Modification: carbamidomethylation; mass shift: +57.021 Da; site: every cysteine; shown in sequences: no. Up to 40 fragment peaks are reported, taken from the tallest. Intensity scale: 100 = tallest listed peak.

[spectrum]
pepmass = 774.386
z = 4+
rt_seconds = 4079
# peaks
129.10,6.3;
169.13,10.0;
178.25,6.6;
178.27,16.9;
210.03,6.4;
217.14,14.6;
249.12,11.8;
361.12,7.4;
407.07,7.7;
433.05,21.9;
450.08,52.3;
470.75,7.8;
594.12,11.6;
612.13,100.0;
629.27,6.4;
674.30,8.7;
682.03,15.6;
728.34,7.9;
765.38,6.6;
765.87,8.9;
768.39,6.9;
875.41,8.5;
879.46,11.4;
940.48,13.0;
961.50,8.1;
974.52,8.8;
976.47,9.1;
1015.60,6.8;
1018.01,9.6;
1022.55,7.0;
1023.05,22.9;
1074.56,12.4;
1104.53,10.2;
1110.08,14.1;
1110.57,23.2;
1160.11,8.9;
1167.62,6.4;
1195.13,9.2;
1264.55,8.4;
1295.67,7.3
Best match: LMNDMTAVALNYGIYKQDLPNAEEKPR
Confidence: possible, 60%
Precursor neutral mass: 3093.515 Da
Assignments: 217.14 (a2); 1110.08 (y19++); 940.48 (y8); 1074.56 (y18++); 879.46 (y15++); 1018.01 (y17++); 1195.13 (y21++); 470.75 (y8++)

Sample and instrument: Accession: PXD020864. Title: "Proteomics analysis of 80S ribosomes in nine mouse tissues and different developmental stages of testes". Species: Mus musculus. Sample conditions: material: kidney; time: adult; extract: 80S ribosome (monosome) proteins. Digestion of the proteins employed trypsin. Mass spectrometer: Orbitrap Fusion Lumos. Fragmentation method: HCD.